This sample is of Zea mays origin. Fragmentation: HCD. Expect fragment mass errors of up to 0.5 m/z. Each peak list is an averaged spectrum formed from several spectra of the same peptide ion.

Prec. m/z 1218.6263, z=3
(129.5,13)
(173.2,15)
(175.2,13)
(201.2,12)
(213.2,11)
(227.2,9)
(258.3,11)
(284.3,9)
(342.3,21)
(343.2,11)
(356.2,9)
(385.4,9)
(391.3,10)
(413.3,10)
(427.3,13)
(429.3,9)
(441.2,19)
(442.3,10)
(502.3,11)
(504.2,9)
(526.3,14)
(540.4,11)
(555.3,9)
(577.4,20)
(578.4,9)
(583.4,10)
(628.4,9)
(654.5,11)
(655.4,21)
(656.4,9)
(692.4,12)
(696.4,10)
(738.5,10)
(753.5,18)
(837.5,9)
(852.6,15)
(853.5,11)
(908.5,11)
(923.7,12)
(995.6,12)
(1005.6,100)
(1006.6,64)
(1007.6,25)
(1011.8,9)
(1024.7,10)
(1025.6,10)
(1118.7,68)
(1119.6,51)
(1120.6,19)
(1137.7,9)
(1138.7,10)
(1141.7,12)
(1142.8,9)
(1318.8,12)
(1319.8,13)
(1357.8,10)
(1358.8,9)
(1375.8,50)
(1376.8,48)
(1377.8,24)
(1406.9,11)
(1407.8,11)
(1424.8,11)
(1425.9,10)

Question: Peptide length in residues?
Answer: Residues: 35.

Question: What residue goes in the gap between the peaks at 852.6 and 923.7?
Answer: The peaks are 71.1 apart, matching alanine (A) with residue mass 71.0.

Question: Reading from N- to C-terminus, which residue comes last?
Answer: Arginine (R).

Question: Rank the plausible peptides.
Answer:
1. VKPEEAVVATLSSLPDEVVDTVGTVLPSEDSVSER [99%]

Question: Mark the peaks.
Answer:
1005.6: y9
1118.7: y10
1006.6: y9 M+1
1119.6: y10 M+1
1375.8: y13
1376.8: y13 M+1
577.4: y5
753.5: b7
852.6: b8
175.2: y1
923.7: b9
692.4: y6
1318.8: y12
654.5: b6
1406.9: b14-H2O
908.5: y8
1424.8: b14
1024.7: b10
583.4: b5
1425.9: b14 M+1
391.3: y3
1137.7: b11
578.4: y5 M+1

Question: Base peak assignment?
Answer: For m/z 1005.6, the assignment is y9: the last 9 residues (PSEDSVSER), charge 1+.

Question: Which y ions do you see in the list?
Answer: y1, y3, y5, y6, y8, y9, y10, y12 and y13.

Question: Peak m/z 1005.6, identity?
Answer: m/z 1005.6 represents y9, namely the last 9 residues (PSEDSVSER), charge 1+.

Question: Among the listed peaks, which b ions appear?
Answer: b5, b6, b7, b8, b9, b10, b11 and b14.